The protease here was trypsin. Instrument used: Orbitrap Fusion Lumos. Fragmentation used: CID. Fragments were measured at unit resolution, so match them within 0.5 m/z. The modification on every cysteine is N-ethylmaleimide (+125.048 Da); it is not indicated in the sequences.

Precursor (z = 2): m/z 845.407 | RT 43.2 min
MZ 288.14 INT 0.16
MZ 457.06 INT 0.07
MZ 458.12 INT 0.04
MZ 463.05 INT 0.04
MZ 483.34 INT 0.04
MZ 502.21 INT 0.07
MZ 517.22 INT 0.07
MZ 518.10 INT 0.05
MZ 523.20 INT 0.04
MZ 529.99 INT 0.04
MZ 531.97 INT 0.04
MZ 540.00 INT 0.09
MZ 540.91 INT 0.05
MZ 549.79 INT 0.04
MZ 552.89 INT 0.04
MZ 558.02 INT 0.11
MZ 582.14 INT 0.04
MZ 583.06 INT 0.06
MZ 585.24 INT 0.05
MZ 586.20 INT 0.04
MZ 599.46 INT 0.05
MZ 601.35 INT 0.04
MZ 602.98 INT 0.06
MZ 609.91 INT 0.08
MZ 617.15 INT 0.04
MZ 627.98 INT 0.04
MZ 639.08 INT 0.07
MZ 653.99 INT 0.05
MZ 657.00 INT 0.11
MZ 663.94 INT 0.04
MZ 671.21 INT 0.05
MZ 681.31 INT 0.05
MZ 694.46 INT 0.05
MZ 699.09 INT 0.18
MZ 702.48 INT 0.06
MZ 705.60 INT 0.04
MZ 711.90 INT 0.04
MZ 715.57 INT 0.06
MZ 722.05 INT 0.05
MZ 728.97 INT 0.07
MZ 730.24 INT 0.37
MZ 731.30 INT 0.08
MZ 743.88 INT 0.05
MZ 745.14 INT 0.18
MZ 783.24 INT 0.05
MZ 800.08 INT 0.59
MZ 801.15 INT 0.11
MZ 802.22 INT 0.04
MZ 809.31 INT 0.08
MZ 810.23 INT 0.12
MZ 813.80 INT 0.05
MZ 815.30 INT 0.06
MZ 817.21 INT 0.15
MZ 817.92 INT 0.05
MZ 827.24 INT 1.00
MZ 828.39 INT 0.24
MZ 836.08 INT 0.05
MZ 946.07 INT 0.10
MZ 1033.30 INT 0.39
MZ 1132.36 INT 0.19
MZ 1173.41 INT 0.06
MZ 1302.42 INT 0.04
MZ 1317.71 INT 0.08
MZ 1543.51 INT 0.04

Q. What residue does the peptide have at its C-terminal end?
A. Residue: lysine (K).

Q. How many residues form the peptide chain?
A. It has 15 residues.

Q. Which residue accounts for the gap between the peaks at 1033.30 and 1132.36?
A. A gap of 99.06 fits valine (V), residue mass 99.07.

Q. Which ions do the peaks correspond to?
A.
y6 817.21
y7 946.07
y8 1033.30
y9 1132.36
y13²⁺ 745.14
y14²⁺ 810.23
b6 558.02
b7 657.00
b11 1173.41
b12 1302.42
b14 1543.51
y6-NH3 800.08
b6-H2O 540.00
b7-H2O 639.08
a6 529.99
y6-NH3 iso1 801.15

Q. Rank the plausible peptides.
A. AETAGQVSENWEQLK
Probability: 99%

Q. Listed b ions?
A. b6, b7, b11, b12 and b14.